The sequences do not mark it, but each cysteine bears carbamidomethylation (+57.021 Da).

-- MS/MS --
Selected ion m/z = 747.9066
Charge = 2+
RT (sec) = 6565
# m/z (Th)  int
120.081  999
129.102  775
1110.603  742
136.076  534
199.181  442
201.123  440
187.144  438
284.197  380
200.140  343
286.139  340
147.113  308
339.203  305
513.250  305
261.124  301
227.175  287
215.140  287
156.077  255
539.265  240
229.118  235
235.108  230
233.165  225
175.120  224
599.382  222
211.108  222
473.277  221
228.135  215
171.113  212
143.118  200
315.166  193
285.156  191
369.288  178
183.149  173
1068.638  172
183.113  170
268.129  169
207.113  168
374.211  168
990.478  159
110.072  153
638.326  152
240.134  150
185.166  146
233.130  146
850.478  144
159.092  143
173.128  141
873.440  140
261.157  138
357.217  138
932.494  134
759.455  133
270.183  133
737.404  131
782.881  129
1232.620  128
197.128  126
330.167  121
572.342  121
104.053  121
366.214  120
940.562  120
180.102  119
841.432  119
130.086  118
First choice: Q[Deamidated]VGVPYIVVFMNK, probability 0.90; alternatively QVGVPYIVVFMNK isolated at M+1, probability 0.05
A deamidated peptide is hard to tell from a heavier isotope of the unmodified one.
Modifications: deamidation on Q1
Theoretical neutral mass: 1493.7952 Da
Mass error: +2.3 ppm
Intensity explained: 42%
Cleavages seen: 9 of 12
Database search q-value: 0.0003
Precursor neutral mass: 1493.799 Da
Stretches of unproven order: Q1-V2, P5-Y6, F10-M11
Marked peaks (best match): 120.08: imm(F); 129.10: y1-H2O; 1110.60: y9; 136.08: imm(Y); 201.12: a2; 286.14: b3; 147.11: y1; 539.27: y4; 229.12: b2; 211.11: b2-H2O; 473.28: int(VPYI); 268.13: b3-H2O; 374.21: int(PYI); 638.33: y5; 850.48: y7; 261.16: y2; 737.40: y6; 572.34: int(PYIVV); 104.05: imm(M); 130.09: y1-NH3

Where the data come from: The enzyme used for digestion was trypsin.